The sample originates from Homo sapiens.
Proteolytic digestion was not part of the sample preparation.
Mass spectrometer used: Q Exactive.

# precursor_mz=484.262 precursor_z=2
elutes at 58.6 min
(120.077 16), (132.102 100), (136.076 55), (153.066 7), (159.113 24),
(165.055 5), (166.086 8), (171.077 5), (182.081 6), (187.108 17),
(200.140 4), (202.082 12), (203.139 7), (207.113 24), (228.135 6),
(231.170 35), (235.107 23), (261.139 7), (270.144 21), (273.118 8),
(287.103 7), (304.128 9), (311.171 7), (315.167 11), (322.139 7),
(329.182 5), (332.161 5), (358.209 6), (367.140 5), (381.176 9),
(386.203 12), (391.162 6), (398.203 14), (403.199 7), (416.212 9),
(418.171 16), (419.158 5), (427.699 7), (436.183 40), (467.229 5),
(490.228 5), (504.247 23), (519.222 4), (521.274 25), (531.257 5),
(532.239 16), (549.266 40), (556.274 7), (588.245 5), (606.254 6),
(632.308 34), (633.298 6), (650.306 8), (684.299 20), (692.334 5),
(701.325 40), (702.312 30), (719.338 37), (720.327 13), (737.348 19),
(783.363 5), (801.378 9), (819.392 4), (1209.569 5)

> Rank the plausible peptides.
- YASNITSVL (99%)

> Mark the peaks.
{"132.102": "y1", "136.076": "immonium Y", "549.266": "b5", "436.183": "b4", "719.338": "b7-18", "231.170": "y2", "632.308": "b6-18", "521.274": "a5", "159.113": "internal-SV-28", "207.113": "a2", "235.107": "b2", "737.348": "b7", "187.108": "internal-SV", "418.171": "b4-18", "532.239": "b5-17", "386.203": "internal-ASNI", "202.082": "internal-SN", "315.167": "internal-SNI", "416.212": "internal-SNIT", "304.128": "b3-18", "273.118": "internal-ASN", "311.171": "internal-NIT-18", "322.139": "b3", "228.135": "internal-NI", "419.158": "b4-17", "531.257": "b5-18", "329.182": "internal-NIT", "200.140": "internal-NI-28", "819.392": "b8-17"}